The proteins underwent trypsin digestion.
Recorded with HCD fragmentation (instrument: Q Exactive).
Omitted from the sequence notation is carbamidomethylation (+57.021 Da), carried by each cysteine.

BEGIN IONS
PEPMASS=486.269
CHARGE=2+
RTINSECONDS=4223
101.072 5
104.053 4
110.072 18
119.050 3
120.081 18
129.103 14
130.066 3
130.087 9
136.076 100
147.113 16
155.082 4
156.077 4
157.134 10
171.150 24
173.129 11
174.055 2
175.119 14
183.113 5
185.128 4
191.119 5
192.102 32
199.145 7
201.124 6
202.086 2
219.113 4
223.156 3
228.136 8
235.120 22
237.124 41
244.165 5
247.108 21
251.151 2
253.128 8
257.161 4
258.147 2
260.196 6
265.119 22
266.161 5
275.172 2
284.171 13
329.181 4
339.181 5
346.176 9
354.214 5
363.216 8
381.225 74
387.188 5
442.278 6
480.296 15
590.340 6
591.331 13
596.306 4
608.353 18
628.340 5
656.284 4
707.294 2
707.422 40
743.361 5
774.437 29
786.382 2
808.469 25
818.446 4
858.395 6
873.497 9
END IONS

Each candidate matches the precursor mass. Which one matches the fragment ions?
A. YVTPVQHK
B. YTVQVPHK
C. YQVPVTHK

YTVQVPHK (B).

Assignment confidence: 99%
Interpreted peaks: 136.076 (immonium Y) | 381.225 (y3) | 237.124 (a2) | 707.422 (y6) | 808.469 (y7) | 265.119 (b2) | 235.120 (internal-PH) | 247.108 (b2-H2O) | 110.072 (immonium H) | 608.353 (y5) | 147.113 (y1) | 480.296 (y4) | 129.103 (y1-H2O) | 284.171 (y2) | 591.331 (y5-NH3) | 173.129 (internal-TV-CO) | 346.176 (b3-H2O) | 130.087 (y1-NH3) | 228.136 (internal-VQ) | 363.216 (y3-H2O) | 201.124 (internal-TV) | 183.113 (internal-TV-H2O) | 354.214 (y6^2+) | 101.072 (immonium Q) | 266.161 (y2-H2O) | 329.181 (internal-TVQ)